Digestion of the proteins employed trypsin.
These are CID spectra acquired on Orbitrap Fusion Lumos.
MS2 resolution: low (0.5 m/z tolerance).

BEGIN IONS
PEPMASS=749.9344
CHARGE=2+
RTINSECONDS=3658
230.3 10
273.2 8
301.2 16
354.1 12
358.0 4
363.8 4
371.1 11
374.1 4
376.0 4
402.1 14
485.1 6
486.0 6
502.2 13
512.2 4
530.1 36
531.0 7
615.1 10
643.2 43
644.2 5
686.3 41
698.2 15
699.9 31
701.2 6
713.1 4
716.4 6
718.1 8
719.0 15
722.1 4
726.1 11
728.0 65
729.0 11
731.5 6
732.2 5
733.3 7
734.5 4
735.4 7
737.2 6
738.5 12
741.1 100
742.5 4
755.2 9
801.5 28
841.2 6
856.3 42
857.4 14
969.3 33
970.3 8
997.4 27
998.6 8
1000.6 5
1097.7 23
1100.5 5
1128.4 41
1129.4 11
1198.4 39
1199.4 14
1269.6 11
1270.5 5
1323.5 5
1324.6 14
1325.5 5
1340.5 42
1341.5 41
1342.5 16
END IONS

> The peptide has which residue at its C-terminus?
That is arginine (R).

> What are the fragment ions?
y3 +PVR 371.1, y6 +PVM 698.2, y7 +G 755.2, y8 +T 856.3, y9 +L 969.3, y11 +TQ 1198.4, b1 +[TMT6plex]-A 301.2, b2 +T 402.1, b3 +Q 530.1, b4 +L 643.2, b8 997.4, b9 +M 1128.4, b11 +PV 1324.6, y3-NH3 354.1, y7-H2O 737.2, b3-H2O 512.2, a2 374.1, a4 615.1, a5 716.4, a9 1100.5, a3 or y4 502.2, prec-H2O 2+ 741.1, b3 isotope 531.0, b4 isotope 644.2, y8 isotope 857.4, y9 isotope 970.3, b8 isotope 998.6, b9 isotope 1129.4, y11 isotope 1199.4, b11 isotope 1325.5

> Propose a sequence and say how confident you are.
- [TMT6plex]-ATQLTGPVMPVR - 99%

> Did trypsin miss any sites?
Zero.

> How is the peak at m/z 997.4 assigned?
That peak, m/z 997.4, is b8: the first 8 residues (ATQLTGPV), charge 1+.